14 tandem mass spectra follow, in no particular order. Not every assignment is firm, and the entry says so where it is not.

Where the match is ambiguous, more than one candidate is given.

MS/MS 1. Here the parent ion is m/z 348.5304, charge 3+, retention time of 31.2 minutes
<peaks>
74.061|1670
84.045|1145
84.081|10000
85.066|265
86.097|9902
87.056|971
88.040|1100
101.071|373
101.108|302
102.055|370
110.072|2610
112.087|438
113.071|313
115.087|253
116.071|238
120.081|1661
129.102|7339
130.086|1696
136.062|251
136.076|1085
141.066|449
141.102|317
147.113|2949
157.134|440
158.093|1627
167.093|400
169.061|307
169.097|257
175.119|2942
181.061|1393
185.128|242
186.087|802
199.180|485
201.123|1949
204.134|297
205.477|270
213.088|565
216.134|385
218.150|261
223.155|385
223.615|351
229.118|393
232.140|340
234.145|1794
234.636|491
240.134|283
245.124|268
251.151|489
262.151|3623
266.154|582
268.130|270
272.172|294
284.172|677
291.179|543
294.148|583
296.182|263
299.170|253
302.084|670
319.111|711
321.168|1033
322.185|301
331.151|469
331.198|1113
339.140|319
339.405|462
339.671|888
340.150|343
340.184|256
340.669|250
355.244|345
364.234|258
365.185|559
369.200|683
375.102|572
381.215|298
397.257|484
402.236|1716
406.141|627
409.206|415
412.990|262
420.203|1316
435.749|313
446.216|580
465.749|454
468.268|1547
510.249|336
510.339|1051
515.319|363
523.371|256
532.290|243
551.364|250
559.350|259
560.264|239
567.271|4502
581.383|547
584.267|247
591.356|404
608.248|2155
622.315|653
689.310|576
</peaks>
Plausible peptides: {"LLEKNPDSK": "80%"}
Ions assigned:
* 147.11 = y(1)
* 74.06 = y(1)^2
* 234.15 = y(2)
* 223.62 = y(4)^2
* 560.26 = y(5)
* 409.21 = y(7)^2
* 465.75 = y(8)^2
* 129.10 = y(1)-H2O
* 130.09 = y(1)-NH3
* 216.13 = y(2)-H2O
* 199.18 = a(2)
* 84.05 = imm(E-H2O)
* 84.08 = imm(K-NH3)
* 86.10 = imm(L/I)
* 87.06 = imm(N)
* 88.04 = imm(D)
* 101.11 = imm(K)
* 102.06 = imm(E)

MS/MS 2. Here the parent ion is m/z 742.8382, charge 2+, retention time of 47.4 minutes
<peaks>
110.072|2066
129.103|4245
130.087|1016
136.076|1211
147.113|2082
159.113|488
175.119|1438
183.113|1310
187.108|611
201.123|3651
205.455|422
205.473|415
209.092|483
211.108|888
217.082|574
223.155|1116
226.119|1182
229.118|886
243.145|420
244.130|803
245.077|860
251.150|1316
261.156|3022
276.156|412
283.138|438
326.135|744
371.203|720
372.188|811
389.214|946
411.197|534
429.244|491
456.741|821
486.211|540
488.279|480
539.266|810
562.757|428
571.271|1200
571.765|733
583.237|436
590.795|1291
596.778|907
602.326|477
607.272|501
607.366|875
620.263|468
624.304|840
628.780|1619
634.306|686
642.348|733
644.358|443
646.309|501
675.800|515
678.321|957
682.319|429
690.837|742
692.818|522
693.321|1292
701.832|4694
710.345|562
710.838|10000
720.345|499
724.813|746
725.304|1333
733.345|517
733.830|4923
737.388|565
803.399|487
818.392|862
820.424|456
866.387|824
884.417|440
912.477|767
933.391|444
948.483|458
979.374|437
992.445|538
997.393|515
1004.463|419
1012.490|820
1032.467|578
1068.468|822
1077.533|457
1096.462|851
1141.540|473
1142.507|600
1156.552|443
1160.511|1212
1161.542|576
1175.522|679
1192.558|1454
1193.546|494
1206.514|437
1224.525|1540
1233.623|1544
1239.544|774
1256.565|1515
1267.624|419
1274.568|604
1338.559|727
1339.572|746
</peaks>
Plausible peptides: no reliable match

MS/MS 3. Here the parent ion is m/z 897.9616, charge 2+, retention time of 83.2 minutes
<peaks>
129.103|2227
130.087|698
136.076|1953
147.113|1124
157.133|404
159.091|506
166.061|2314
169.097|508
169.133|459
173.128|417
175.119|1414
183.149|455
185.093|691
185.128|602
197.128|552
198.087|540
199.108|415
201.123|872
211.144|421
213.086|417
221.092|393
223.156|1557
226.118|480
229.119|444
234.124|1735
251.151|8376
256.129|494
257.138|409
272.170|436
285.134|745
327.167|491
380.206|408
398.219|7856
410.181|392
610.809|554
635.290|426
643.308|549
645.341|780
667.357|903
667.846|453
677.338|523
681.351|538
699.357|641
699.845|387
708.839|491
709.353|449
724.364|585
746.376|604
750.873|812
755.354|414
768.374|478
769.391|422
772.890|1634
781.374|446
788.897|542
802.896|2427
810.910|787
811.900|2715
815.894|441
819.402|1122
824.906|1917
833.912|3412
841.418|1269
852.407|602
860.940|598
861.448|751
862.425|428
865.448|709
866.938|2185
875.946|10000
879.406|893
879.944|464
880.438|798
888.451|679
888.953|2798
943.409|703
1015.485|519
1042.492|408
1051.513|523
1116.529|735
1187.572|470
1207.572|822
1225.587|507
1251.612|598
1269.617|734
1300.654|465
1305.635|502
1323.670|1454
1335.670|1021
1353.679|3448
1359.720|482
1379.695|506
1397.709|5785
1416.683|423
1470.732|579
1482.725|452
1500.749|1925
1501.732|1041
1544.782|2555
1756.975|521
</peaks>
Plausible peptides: {"IHFPLATYAPVISAEK, carrying a calcium ion in place of two protons (+37.947 Da) at an undetermined site": "90%"}
Ions assigned:
* 147.11 = y(1)
* 781.37 = y(7)
* 852.41 = y(8)
* 1015.49 = y(9)
* 1116.53 = y(10)
* 1187.57 = y(11)
* 1300.65 = y(12)
* 1397.71 = y(13)
* 699.36 = y(13)^2
* 1544.78 = y(14)
* 772.89 = y(14)^2
* 841.42 = y(15)^2
* 251.15 = b(2)
* 398.22 = b(3)
* 824.91 = b(15)^2
* 129.10 = y(1)-H2O
* 130.09 = y(1)-NH3
* 1379.70 = y(13)-H2O
* 380.21 = b(3)-H2O
* 815.89 = b(15)-H2O^2
* 223.16 = a(2)
* 888.95 = p-H2O^2
* 136.08 = imm(Y)

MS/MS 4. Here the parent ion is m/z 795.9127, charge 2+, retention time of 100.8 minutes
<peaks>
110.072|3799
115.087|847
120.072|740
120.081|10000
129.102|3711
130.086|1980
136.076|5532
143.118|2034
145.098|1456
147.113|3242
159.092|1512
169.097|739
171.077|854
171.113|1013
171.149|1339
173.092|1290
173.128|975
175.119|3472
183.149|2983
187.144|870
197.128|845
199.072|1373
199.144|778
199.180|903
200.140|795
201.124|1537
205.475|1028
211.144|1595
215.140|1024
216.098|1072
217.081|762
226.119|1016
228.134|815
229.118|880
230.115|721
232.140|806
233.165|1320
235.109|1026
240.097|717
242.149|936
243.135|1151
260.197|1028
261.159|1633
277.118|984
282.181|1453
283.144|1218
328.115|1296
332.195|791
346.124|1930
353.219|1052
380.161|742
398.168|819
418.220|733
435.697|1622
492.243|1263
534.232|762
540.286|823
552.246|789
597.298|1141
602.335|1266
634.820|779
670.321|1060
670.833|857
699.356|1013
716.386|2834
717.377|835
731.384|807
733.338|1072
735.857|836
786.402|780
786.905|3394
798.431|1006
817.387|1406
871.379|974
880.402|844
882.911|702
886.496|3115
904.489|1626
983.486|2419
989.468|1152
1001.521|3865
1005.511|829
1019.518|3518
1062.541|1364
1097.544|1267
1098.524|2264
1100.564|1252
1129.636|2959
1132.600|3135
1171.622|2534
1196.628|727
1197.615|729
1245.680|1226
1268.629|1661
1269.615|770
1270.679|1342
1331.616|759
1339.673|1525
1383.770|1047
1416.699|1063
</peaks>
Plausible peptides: {"ESEIIDFFLGASLK with a sodium ion in place of a proton (+21.982 Da); the site is not settled": "90%"}
Protein: Small ribosomal subunit protein uS5 (RPS2, P15880)
Ions assigned:
* 147.11 = y(1)
* 260.20 = y(2)
* 1019.52 = y(9)
* 1132.60 = y(10)
* 1245.68 = y(11)
* 731.38 = y(13)^2
* 217.08 = b(2)
* 346.12 = b(3)
* 1331.62 = b(12)
* 129.10 = y(1)-H2O
* 130.09 = y(1)-NH3
* 199.07 = b(2)-H2O
* 328.12 = b(3)-H2O
* 786.91 = p-H2O^2
* 216.10 = internal GAS
* 242.15 = internal LGA
* 398.17 = internal ID(+21.98)F
* 120.08 = imm(F)

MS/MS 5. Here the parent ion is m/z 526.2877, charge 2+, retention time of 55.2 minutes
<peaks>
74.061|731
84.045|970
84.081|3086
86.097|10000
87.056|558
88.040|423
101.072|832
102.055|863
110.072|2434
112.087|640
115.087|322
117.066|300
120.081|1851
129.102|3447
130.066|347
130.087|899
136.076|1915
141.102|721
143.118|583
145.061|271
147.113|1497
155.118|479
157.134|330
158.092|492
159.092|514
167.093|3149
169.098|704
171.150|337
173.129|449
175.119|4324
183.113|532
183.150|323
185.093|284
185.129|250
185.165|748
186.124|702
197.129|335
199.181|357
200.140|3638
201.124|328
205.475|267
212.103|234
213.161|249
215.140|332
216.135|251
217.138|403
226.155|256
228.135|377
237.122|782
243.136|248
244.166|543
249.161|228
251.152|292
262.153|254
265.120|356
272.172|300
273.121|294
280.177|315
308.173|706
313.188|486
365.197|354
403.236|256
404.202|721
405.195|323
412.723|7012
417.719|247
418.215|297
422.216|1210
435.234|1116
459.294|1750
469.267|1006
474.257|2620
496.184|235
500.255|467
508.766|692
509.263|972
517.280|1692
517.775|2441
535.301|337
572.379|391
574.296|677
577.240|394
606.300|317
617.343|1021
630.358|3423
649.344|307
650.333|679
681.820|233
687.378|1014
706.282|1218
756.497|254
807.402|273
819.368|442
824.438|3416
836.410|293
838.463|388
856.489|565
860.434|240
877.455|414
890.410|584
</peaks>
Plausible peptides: not identified

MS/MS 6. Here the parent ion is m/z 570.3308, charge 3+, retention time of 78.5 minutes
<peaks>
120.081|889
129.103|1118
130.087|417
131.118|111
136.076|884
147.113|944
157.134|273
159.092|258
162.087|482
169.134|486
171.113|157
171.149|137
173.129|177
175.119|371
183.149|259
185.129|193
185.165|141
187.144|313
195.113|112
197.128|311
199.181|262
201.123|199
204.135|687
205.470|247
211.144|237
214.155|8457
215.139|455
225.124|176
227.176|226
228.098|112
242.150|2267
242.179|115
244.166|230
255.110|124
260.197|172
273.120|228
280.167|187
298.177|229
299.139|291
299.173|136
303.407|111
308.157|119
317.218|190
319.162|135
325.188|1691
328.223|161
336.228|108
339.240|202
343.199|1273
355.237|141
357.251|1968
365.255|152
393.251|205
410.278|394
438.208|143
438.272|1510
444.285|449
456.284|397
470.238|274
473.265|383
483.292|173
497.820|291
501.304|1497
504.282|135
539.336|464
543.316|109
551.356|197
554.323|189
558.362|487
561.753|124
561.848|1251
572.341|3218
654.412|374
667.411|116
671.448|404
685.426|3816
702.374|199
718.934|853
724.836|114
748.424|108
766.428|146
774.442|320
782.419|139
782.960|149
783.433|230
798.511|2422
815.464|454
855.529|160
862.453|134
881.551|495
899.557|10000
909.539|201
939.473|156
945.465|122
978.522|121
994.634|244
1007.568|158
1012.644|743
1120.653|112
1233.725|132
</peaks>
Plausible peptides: {"(+57.02)-SQEGRPVQVIGALIGK": "40%"}
Ions assigned:
* 147.11 = y(1)
* 204.14 = y(2)
* 317.22 = y(3)
* 558.36 = y(6)
* 671.45 = y(7)
* 336.23 = y(7)^2
* 654.41 = y(13)^2
* 718.93 = y(14)^2
* 782.96 = y(15)^2
* 273.12 = b(2)
* 939.47 = b(8)
* 470.24 = b(8)^2
* 129.10 = y(1)-H2O
* 130.09 = y(1)-NH3
* 881.55 = y(9)-NH3
* 539.34 = y(11)-NH3^2
* 255.11 = b(2)-H2O
* 299.14 = b(5)-H2O^2

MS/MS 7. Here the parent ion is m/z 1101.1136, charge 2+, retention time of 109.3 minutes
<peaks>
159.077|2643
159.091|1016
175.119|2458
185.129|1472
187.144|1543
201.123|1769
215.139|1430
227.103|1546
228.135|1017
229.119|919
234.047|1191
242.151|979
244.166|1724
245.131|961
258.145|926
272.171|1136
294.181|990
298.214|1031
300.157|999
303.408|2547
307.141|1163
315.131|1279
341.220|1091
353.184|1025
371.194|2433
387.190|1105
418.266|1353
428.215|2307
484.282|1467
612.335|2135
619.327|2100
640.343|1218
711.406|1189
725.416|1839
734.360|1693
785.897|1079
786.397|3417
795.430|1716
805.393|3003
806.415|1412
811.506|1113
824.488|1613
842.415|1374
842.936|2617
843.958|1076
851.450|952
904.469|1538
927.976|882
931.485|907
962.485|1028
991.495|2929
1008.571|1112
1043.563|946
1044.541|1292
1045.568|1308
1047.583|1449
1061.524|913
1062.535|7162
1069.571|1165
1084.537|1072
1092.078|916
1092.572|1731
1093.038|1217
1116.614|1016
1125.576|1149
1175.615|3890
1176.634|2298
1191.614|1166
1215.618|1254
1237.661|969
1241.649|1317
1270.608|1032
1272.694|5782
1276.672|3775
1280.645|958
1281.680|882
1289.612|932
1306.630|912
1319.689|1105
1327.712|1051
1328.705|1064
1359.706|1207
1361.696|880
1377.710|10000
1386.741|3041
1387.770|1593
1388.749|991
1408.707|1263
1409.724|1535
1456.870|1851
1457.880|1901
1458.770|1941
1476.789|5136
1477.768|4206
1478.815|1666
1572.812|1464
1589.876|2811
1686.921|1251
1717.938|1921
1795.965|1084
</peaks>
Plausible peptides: {"(+57.02)-LALEQLVTTIASVADTIEEK": "35%"}
Ions assigned:
* 619.33 = y(5)
* 734.36 = y(6)
* 805.39 = y(7)
* 904.47 = y(8)
* 991.50 = y(9)
* 1062.54 = y(10)
* 1175.62 = y(11)
* 1276.67 = y(12)
* 1377.71 = y(13)
* 1476.79 = y(14)
* 1589.88 = y(15)
* 795.43 = y(15)^2
* 1717.94 = y(16)
* 242.15 = b(2)
* 484.28 = b(4)
* 612.34 = b(5)
* 725.42 = b(6)
* 824.49 = b(7)
* 258.15 = y(2)-H2O
* 387.19 = y(3)-H2O
* 1044.54 = y(10)-H2O
* 1359.71 = y(13)-H2O
* 1458.77 = y(14)-H2O
* 1572.81 = y(15)-NH3
* 1008.57 = b(9)-H2O
* 1092.08 = p-H2O^2
* 1092.57 = p-NH3^2
* 341.22 = internal QLV
* 353.18 = internal LEQ-H2O
* 371.19 = internal LEQ

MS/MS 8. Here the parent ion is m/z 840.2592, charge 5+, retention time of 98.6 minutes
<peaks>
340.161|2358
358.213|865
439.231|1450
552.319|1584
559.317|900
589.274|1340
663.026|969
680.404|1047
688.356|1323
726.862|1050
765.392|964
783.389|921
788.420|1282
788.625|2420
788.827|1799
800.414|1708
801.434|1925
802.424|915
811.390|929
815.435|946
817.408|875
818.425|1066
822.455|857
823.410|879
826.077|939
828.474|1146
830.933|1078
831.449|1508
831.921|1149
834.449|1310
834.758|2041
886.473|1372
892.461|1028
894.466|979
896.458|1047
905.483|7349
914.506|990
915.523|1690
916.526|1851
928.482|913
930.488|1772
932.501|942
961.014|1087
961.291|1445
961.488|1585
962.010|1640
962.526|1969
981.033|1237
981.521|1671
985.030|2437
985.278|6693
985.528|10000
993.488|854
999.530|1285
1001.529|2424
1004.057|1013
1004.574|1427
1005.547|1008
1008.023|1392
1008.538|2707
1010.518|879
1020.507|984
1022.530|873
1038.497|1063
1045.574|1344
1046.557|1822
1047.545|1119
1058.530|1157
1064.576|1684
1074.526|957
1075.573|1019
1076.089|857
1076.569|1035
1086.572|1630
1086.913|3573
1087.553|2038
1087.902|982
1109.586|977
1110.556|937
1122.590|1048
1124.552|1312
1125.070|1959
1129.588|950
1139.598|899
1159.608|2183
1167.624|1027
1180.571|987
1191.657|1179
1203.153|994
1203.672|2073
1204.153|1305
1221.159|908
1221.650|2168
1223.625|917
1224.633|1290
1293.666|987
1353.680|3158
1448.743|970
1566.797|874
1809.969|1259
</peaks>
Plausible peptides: {"VFPNQVLK(+14.02)PFLEDSKYQNLLPLFVGHNMLLVSEEPK": "10%", "VFPNQVLKPFLEDSK(+14.02)YQNLLPLFVGHNMLLVSEEPK": "10%", "VFPNQVLKPFLE(+14.02)DSKYQNLLPLFVGHNMLLVSEEPK": "10%", "VFPNQVLKPFLED(+14.02)SKYQNLLPLFVGHNMLLVSEEPK": "5%"}
Ions assigned (top candidate):
* 589.27 = y(5)
* 688.36 = y(6)
* 801.43 = y(7)
* 914.51 = y(8)
* 1045.57 = y(9)
* 1159.61 = y(10)
* 1353.68 = y(12)
* 800.41 = y(14)^2
* 1809.97 = y(16)
* 905.48 = y(16)^2
* 962.01 = y(17)^2
* 1075.57 = y(19)^2
* 1139.60 = y(20)^2
* 1221.16 = y(21)^2
* 1086.57 = y(28)^3
* 1203.67 = b(31)^3
* 1129.59 = b(19)-NH3^2
* 340.16 = internal PNQ
* 358.21 = internal PFL
* 439.23 = internal PNQV
* 1086.91 = y(28)^3+i
* 1221.65 = y(21)^2+i

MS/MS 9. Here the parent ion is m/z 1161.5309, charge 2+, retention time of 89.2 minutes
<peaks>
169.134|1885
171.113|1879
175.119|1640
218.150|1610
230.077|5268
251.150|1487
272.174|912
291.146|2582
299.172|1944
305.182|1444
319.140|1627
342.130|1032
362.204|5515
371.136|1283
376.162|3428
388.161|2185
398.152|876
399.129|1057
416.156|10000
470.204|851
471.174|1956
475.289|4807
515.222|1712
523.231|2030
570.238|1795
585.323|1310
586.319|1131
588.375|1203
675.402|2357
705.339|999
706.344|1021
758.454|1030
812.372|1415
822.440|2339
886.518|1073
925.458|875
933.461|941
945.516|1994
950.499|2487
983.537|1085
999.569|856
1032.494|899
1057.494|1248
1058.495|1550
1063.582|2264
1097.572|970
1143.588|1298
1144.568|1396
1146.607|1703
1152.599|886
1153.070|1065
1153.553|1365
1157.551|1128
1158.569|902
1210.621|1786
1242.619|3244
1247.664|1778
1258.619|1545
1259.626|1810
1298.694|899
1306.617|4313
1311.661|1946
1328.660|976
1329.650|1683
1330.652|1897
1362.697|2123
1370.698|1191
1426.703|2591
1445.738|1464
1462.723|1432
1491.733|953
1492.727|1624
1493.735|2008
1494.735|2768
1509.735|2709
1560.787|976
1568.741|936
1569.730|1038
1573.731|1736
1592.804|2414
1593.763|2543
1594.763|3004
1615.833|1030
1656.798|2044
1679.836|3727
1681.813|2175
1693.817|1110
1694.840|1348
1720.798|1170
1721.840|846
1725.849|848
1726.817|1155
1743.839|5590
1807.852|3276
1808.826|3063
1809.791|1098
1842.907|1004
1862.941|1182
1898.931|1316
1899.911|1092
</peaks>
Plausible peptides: {"DNWVSFM(+31.99)DTMLQM(+15.99)SILGSAK": "45%", "DNWVSFMDTM(+31.99)LQM(+15.99)SILGSAK": "40%"}
Protein: Fatty acid synthase (FASN, P49327)
Ions assigned (top candidate):
* 218.15 = y(2)
* 305.18 = y(3)
* 362.20 = y(4)
* 475.29 = y(5)
* 588.38 = y(6)
* 675.40 = y(7)
* 822.44 = y(8)
* 950.50 = y(9)
* 1063.58 = y(10)
* 1573.73 = y(14)
* 1720.80 = y(15)
* 230.08 = b(2)
* 416.16 = b(3)
* 515.22 = b(4)
* 1509.74 = y(14)-CH4SO
* 1656.80 = y(15)-CH4SO
* 1743.84 = y(16)-CH4SO
* 1842.91 = y(17)-CH4SO
* 399.13 = b(3)-NH3
* 388.16 = a(3)

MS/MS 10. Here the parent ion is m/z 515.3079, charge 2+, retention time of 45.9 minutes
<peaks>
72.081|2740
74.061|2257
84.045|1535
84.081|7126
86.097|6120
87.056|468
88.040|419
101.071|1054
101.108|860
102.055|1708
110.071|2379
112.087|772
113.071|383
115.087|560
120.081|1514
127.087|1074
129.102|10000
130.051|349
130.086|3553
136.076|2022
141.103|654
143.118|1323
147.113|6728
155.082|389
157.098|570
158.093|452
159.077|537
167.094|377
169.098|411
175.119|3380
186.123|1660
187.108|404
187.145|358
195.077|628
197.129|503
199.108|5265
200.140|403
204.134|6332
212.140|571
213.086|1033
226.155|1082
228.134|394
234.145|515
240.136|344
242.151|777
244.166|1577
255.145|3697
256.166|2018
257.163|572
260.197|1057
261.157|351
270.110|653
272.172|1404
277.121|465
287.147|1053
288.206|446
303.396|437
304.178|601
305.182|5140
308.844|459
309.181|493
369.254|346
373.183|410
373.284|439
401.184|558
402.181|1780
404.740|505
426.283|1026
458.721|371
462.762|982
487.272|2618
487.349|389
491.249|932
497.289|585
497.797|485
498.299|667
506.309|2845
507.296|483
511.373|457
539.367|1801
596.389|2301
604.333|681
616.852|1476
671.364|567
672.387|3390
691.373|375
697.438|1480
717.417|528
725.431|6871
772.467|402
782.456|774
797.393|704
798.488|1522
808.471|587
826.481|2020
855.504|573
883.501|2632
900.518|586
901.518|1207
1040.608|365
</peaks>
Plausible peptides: {"(+57.02)-RVLLGETGK": "65%"}
Ions assigned:
* 147.11 = y(1)
* 204.13 = y(2)
* 305.18 = y(3)
* 491.25 = y(5)
* 604.33 = y(6)
* 717.42 = y(7)
* 426.28 = b(3)
* 539.37 = b(4)
* 596.39 = b(5)
* 725.43 = b(6)
* 826.48 = b(7)
* 883.50 = b(8)
* 129.10 = y(1)-H2O
* 130.09 = y(1)-NH3
* 186.12 = y(2)-H2O
* 187.11 = y(2)-NH3
* 808.47 = b(7)-H2O
* 404.74 = b(7)-H2O^2
* 511.37 = a(4)
* 697.44 = a(6)
* 798.49 = a(7)
* 855.50 = a(8)
* 72.08 = imm(V)
* 74.06 = imm(T)
* 84.05 = imm(E-H2O)
* 84.08 = imm(K-NH3)
* 86.10 = imm(L/I)
* 101.11 = imm(K)
* 102.06 = imm(E)
* 112.09 = imm(R-NH3)

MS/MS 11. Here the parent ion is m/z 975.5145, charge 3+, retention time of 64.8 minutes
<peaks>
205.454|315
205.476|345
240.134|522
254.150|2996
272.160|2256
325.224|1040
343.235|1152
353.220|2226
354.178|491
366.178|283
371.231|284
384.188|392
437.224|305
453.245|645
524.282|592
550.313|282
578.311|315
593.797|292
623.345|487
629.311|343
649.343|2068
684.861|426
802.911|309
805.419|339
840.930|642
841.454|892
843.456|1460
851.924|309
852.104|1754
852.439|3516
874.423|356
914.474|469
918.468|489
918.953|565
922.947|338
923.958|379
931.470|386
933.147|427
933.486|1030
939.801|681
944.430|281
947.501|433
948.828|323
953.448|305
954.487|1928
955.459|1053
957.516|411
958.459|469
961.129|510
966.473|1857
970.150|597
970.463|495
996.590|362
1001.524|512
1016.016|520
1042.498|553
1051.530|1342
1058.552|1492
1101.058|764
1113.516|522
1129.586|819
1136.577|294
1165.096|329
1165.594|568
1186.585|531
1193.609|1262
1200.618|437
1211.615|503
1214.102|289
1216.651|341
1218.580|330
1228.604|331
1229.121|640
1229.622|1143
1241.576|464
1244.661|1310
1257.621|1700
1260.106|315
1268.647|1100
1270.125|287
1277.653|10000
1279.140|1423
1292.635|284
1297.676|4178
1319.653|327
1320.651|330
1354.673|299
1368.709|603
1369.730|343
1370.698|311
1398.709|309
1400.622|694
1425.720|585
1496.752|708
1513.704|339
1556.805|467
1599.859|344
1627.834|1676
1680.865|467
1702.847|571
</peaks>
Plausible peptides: no peptide assigned

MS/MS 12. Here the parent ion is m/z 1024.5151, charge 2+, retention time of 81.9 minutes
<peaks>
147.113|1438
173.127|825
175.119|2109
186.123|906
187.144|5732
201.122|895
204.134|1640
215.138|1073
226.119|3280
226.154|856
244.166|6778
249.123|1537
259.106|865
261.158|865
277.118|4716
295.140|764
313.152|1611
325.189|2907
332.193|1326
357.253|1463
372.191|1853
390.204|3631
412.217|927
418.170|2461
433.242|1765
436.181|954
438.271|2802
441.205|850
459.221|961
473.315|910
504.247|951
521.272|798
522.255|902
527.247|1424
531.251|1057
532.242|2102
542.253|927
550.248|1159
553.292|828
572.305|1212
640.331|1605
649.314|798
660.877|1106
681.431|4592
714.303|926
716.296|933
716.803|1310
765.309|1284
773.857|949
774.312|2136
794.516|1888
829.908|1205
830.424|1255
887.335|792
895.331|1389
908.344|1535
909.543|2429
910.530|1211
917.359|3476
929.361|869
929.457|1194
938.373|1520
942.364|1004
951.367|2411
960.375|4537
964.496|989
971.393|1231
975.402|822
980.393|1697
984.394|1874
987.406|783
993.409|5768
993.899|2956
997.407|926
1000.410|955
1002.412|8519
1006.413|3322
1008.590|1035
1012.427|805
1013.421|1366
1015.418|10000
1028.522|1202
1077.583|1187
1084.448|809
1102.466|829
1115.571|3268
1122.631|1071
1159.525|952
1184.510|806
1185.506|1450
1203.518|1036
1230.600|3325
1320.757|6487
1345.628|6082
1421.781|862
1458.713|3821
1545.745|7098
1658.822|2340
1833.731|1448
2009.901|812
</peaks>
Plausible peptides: {"EFLLSLDDSVD(-18.01)ETEAVKR": "35%", "EFLLSLDDSVDET(-18.01)EAVKR": "20%", "EFLLSLDDSVDE(-18.01)TEAVKR": "15%", "EFLLSLDDSVDETE(-18.01)AVKR": "15%"}
Protein: Serrate RNA effector molecule homolog (SRRT, Q9BXP5)
Ions assigned (top candidate):
* 175.12 = y(1)
* 473.32 = y(4)
* 929.46 = y(8)
* 1028.52 = y(9)
* 1115.57 = y(10)
* 1230.60 = y(11)
* 1458.71 = y(13)
* 1545.75 = y(14)
* 1658.82 = y(15)
* 829.91 = y(15)^2
* 277.12 = b(2)
* 390.20 = b(3)
* 1345.63 = b(12)
* 259.11 = b(2)-H2O
* 372.19 = b(3)-H2O
* 572.31 = b(5)-H2O
* 249.12 = a(2)

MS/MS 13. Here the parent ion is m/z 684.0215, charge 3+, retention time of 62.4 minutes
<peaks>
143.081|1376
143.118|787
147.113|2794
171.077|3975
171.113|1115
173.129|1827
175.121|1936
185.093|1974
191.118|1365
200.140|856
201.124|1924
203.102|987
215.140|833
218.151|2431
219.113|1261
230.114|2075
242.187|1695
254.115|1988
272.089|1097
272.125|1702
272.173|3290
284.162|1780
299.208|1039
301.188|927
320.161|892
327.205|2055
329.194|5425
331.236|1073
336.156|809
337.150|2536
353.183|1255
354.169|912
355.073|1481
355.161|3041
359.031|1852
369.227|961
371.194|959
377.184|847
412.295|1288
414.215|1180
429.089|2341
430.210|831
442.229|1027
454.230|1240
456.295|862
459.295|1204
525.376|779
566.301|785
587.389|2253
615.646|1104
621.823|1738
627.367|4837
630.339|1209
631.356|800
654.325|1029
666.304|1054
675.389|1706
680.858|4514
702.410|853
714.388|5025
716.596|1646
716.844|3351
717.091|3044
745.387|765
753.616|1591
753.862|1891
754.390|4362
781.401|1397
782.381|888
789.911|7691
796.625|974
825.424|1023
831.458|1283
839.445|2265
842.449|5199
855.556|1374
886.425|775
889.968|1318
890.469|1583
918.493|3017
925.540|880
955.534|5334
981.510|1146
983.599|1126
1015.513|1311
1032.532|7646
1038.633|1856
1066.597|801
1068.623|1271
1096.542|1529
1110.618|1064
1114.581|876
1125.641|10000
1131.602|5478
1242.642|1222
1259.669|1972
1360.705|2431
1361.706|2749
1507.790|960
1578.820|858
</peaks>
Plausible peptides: unknown

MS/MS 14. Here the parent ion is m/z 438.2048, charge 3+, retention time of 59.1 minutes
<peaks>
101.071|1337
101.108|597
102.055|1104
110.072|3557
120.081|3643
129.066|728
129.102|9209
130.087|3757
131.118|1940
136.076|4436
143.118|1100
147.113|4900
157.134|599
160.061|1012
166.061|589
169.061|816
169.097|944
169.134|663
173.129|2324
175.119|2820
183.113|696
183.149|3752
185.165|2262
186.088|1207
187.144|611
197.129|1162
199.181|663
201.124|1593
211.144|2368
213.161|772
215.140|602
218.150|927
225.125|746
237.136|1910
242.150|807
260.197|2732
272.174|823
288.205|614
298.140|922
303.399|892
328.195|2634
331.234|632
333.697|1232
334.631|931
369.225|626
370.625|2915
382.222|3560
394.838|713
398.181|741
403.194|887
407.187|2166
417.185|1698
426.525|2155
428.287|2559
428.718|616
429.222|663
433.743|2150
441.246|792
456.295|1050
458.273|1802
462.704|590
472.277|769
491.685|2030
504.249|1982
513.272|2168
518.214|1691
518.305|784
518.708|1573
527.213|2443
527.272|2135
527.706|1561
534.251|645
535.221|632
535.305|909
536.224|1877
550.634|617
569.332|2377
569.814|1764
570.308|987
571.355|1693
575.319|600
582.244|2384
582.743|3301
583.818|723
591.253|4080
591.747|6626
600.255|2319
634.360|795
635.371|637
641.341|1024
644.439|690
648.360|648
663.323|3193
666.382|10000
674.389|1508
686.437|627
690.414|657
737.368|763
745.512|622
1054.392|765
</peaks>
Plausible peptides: {"LQEESDLELAK, carrying a calcium ion in place of two protons (+37.947 Da) at an undetermined site": "90%"}
Protein: Eukaryotic translation initiation factor 3 subunit J (EIF3J, O75822)
Ions assigned:
* 147.11 = y(1)
* 218.15 = y(2)
* 331.23 = y(3)
* 407.19 = y(7)^2
* 536.22 = y(9)^2
* 600.26 = y(10)^2
* 242.15 = b(2)
* 129.10 = y(1)-H2O
* 130.09 = y(1)-NH3
* 201.12 = y(2)-NH3
* 398.18 = y(7)-H2O^2
* 462.70 = y(8)-H2O^2
* 591.25 = y(10)-H2O^2
* 591.75 = y(10)-NH3^2
* 225.13 = b(2)-NH3
* 101.07 = imm(Q)
* 101.11 = imm(K)
* 102.06 = imm(E)

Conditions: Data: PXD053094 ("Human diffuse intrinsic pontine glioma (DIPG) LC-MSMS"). The sample analysed here came from Homo sapiens. The study examines how H3.3K27M oncohistones drive CREB5/ID1 expression to sustain stem-like states in diffuse intrinsic pontine glioma cells, and how CREB5 cooperates with BRG1. Flag-tag immunoprecipitation coupled with mass spectrometry was used to identify interaction partners of a Flag-tagged bait, compared with an empty-vector control. Experimental condition: material: anti-Flag immunoprecipitate from whole-cell lysate; extract: Flag affinity pull-down, SDS-PAGE gel bands. Cleaved with trypsin. Acquired on Q Exactive HF with HCD.